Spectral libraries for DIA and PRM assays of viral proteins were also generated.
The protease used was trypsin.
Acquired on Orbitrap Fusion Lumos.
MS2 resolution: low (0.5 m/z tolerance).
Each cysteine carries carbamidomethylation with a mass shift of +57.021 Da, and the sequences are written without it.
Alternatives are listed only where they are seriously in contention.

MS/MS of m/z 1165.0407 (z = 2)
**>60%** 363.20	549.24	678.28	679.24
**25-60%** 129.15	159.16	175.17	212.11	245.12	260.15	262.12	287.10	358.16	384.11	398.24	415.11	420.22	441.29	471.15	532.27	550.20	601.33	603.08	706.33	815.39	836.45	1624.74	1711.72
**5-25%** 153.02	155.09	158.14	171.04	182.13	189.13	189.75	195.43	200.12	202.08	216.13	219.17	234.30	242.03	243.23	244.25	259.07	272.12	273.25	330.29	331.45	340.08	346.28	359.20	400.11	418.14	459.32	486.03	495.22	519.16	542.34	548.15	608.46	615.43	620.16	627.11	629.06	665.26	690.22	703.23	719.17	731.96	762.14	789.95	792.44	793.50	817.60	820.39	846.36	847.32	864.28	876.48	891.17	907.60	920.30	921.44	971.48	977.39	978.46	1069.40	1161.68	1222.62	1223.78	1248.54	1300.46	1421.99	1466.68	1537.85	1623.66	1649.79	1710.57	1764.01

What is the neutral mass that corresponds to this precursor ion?
Mass (neutral) 2328.067 Da, computed as (m/z − 1.00728) × 2.

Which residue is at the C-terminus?
R (arginine).

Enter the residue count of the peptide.
A total of 23 residues.

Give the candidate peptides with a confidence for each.
KASATCSSATAAASSGLEEWTSR 99%

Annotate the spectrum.
m/z 175.17: y1
m/z 262.12: y2
m/z 363.20: y3
m/z 549.24: y4
m/z 678.28: y5
m/z 920.30: y7
m/z 977.39: y8
m/z 1222.62: y11
m/z 1623.66: y16
m/z 200.12: b2
m/z 287.10: b3
m/z 358.16: b4
m/z 459.32: b5
m/z 706.33: b7
m/z 864.28: b9
m/z 245.12: y2-NH3
m/z 532.27: y4-NH3
m/z 182.13: b2-H2O
m/z 340.08: b4-H2O
m/z 441.29: b5-H2O
m/z 601.33: b6-H2O
m/z 846.36: b9-H2O
m/z 1248.54: b14-NH3
m/z 259.07: a3
m/z 836.45: a9
m/z 159.16: immonium W
m/z 978.46: y8 M+1

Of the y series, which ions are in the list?
y1, y2, y3, y4, y5, y7, y8, y11 and y16.

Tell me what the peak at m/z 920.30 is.
The annotation at m/z 920.30 is y7, which stands for the last 7 residues (LEEWTSR), charge 1+.